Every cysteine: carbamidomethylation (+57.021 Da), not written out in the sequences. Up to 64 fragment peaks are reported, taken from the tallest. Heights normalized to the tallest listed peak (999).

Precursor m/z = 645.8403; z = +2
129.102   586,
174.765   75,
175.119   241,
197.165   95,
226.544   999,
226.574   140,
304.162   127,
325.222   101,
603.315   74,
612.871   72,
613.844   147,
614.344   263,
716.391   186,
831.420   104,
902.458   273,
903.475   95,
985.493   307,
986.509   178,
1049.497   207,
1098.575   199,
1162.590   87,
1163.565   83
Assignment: KLM(ox)ADLGIEER [very strong]
Formula: C54H95N15O19S
Mass error: +0.9 ppm
Measured neutral mass: 1289.666 Da
Stretches of unproven order: G7-E9
Assignments: y(1) (175.119), y(2) (304.162), b(3)-CH4SO (325.222), y(5) (603.315), prec-CH4SO(2+) (613.844), y(6) (716.391), y(7) (831.420), y(8) (902.458), y(9)-CH4SO (985.493), y(9) (1049.497), y(10)-CH4SO (1098.575), y(10) (1162.590)

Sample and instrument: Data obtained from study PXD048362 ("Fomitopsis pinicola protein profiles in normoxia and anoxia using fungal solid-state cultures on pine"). Sample from Fomitopsis pinicola. The enzyme used for digestion was trypsin. Mass spectrometer: Orbitrap Exploris 480.